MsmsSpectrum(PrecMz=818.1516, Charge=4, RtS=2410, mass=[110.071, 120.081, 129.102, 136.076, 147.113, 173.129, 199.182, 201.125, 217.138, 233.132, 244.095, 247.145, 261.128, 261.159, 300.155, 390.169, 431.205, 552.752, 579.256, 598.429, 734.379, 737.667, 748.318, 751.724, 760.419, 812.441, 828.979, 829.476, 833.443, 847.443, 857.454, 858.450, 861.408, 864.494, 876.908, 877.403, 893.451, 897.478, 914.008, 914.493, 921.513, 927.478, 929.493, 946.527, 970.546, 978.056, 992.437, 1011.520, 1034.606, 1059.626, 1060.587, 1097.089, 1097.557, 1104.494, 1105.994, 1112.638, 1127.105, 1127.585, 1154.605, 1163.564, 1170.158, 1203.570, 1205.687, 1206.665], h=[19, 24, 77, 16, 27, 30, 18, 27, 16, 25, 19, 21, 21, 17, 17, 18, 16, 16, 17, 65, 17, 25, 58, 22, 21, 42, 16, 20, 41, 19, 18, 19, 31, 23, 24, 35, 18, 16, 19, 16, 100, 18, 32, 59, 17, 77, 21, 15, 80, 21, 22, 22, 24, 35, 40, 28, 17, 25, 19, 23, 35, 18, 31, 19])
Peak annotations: 147.113: y1 +K | 927.478: y7 | 876.908: y14++ | 1105.994: y18++ | 737.667: y18+++ | 734.379: b6 | 833.443: b7 +V | 946.527: b8 +L | 1059.626: b9 +I | 129.102: y1-H2O | 929.493: b8-NH3 | 110.071: immonium H | 120.081: immonium F | 136.076: immonium Y | 877.403: y14++ isotope
Call: KITFEDVLIPMETPESMHDEYVQNYLK - 0.90
Molecular formula: C147H225N33O47S2
Bonds covered: 7 of 26
Observed mass: 3268.577 Da
Residues the ladder does not order: K1-D6, P10-T13, P14-E20, Y21-L26
Probable co-eluting peptide: M(ox)LETAGEIADGVLINASNPKDFEAAVPLIKK (4+), giving 261.128: b2 | 390.169: b3 | 598.429: y5 | 748.318: b7 | 861.408: b8 | 1104.494: b11

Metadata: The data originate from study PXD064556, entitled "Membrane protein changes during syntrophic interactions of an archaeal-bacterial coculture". The study's record names Nitratidesulfovibrio vulgaris str. Hildenborough and Methanococcus maripaludis S2. Sample details: treatment: monoculture; material: whole cells; medium: CCMA medium, anaerobic, 37 °C; time: stationary phase. Proteolytic enzyme: trypsin. MS/MS on Orbitrap Exploris 480, fragmentation by HCD.